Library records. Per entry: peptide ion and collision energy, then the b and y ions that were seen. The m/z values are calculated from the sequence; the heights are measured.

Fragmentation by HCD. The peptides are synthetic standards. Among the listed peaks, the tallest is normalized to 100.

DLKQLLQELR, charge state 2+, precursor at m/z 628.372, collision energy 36
175.119 18 y1
229.118 4 b2
288.203 12 y2
356.224 1 b6^2
357.213 4 b3
417.246 9 y3
485.272 14 b4
514.317 20 y8^2
545.304 25 y4
570.859 3 y9^2
598.356 5 b5
658.388 52 y5
711.440 1 b6
771.472 87 y6
899.531 100 y7
968.541 1 b8
1027.626 17 y8

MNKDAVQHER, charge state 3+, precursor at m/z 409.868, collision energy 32
175.119 83 y1
221.114 22 y3^2
304.162 38 y2
427.709 19 y7^2
441.220 100 y3
491.757 39 y8^2
548.778 18 y9^2
560.250 21 b5
569.279 84 y4
668.347 41 y5
739.385 83 y6
854.411 84 y7

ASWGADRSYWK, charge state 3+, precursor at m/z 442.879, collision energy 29
147.113 34 y1
159.076 25 b2
333.192 13 y2
370.198 5 y5^2
463.230 6 y7^2
491.741 100 y8^2
583.287 2 y4
584.780 51 y9^2
628.296 32 y10^2
739.389 4 y5
925.453 5 y7
982.474 29 y8

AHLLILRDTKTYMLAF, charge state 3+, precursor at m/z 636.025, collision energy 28
166.086 100 y1
209.103 81 b2
237.123 43 y2
322.187 35 b3
435.271 14 b4
713.414 9 b12^2
778.935 14 b13^2
792.945 20 y13^2
835.477 24 b14^2
849.487 47 y14^2
870.995 16 b15^2
873.454 5 y7

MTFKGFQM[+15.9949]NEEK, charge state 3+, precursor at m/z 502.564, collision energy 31
147.113 25 y1
233.095 21 b2
276.155 16 y2
333.642 2 y5^2
397.671 2 y6^2
405.198 6 y3
519.241 14 y4
563.763 65 y9^2
565.280 2 b5
637.298 82 y10^2
666.276 21 y5
687.822 100 y11^2
712.349 3 b6
794.335 13 y6
840.407 2 b7
941.403 8 y7
998.425 71 y8
1126.520 12 y9

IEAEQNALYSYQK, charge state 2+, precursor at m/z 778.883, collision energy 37
147.113 11 y1
243.134 100 b2
275.171 21 y2
314.171 22 b3
438.235 27 y3
525.267 60 y4
688.330 52 y5
756.352 4 b7
801.414 26 y6
872.451 19 y7
986.494 18 y8
1114.553 7 y9
1243.595 7 y10
1314.632 7 y11
1443.675 1 y12

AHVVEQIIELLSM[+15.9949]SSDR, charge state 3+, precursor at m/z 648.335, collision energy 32
175.119 14 y1
209.103 11 b2
290.146 2 y2
308.172 15 b3
332.674 9 b6^2
349.642 5 y6^2
377.178 8 y3
389.216 20 b7^2
406.184 5 y7^2
407.240 11 b4
445.758 20 b8^2
462.726 4 y8^2
464.210 22 y4
510.280 19 b9^2
536.283 14 b5
566.822 1 b10^2
611.245 20 y5
664.341 73 b6
698.277 93 y6
777.425 100 b7
811.361 49 y7
890.509 20 b8
924.445 27 y8
1019.552 62 b9
1053.488 34 y9
1132.636 16 b10
1166.572 9 y10

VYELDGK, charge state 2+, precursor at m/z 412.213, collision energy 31
147.113 16 y1
204.134 61 y2
263.139 17 b2
319.161 44 y3
362.679 6 y6^2
392.182 3 b3
432.245 40 y4
561.288 92 y5
724.351 100 y6

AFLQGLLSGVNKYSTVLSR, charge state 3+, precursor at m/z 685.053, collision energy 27
175.119 3 y1
219.113 36 b2
332.197 13 b3
375.235 2 y3
460.255 4 b4
534.296 3 y9^2
575.351 2 y5
612.341 21 y11^2
630.361 2 b6
655.857 22 y12^2
662.383 8 y6
712.399 29 y13^2
768.941 12 y14^2
797.452 100 y15^2
825.446 6 y7
861.481 63 y16^2
918.023 53 y17^2
1067.584 3 y9

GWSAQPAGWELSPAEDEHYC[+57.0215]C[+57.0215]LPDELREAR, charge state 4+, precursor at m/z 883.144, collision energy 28
175.119 8 y1
244.108 50 b2
246.156 15 y2
322.696 6 y5^2
331.140 20 b3
375.199 3 y3
387.217 11 y6^2
402.177 11 b4
420.212 2 y10^3
493.257 6 y8^2
530.236 14 b5
549.799 2 y9^2
573.596 5 y13^3
616.610 3 y14^3
629.814 3 y10^2
644.384 4 y5
697.967 2 y16^3
698.326 5 b7
709.829 12 y11^2
753.997 34 y18^3
773.426 11 y6
783.007 19 y19^3
791.361 13 y12^2
820.702 9 y20^3
859.891 13 y13^2
863.716 6 y21^3
924.412 30 y14^2
925.743 2 y22^3
941.426 2 b9
981.925 12 y15^2
985.506 3 y8
1000.780 35 y25^3
1046.447 8 y16^2
1052.459 3 b27^3
1070.469 4 b10
1081.965 8 y17^2
1130.491 100 y18^2
1174.008 64 y19^2
1230.550 34 y20^2
1295.071 31 y21^2
1388.110 5 y22^2
1452.140 5 y24^2